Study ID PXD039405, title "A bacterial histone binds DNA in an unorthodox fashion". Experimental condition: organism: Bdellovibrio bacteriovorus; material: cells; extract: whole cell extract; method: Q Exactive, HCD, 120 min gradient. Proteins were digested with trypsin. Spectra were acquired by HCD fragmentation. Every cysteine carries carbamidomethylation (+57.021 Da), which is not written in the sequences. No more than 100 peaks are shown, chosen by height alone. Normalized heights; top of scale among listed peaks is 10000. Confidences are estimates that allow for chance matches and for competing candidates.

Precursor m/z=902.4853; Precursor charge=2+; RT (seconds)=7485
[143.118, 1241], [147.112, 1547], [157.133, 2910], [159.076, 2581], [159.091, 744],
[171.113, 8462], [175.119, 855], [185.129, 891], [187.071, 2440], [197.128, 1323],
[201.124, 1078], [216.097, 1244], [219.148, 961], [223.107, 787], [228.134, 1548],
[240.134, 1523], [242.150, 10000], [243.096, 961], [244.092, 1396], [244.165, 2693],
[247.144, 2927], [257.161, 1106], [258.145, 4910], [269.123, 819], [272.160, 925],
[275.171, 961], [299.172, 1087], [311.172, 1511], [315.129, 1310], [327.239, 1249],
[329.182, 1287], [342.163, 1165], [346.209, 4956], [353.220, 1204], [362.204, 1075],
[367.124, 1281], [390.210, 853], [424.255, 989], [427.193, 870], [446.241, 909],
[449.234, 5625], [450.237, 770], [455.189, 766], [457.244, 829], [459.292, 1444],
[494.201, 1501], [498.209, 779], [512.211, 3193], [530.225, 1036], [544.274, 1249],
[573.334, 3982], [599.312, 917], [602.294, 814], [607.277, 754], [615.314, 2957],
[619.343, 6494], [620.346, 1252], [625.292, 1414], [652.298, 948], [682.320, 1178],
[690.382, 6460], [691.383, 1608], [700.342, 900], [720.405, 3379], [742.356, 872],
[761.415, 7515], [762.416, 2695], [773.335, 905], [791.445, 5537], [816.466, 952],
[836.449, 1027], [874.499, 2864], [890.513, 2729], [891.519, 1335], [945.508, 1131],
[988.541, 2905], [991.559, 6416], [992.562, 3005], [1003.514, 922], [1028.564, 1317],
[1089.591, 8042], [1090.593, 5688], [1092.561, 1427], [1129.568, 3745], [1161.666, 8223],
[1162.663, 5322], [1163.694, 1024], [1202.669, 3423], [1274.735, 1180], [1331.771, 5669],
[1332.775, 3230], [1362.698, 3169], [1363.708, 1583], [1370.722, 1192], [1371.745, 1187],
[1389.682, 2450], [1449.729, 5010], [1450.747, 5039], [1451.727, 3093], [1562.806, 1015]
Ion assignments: {"242.150": "b3", "171.113": "b2", "1089.591": "y11", "761.415": "y8", "619.343": "y6", "690.382": "y7", "1090.593": "y11+i", "449.234": "y4", "1449.729": "y14", "258.145": "y2-17", "1202.669": "y12", "1362.698": "y13", "988.541": "y10", "874.499": "y9", "762.416": "y8+i", "691.383": "y7+i", "1363.708": "y13+i", "147.112": "y1", "311.172": "ITN-18 internal", "329.182": "ITN internal", "620.346": "y6+i", "143.118": "a2", "257.161": "y2-18", "299.172": "NLA internal", "362.204": "y3", "1562.806": "y15", "424.255": "b5-18", "275.171": "y2", "272.160": "ALS internal", "602.294": "b6", "450.237": "y4+i"}
Best match: VAALSCITNLAAGISSQK (confidence 99%)
Modified residues: only the fixed ones
Calculated monoisotopic mass: 1802.9560 Da
Share of listed intensity explained: 43%
Cleavages seen: 15 of 17
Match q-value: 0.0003
Order not shown by the fragments: V1-A2, G13-I14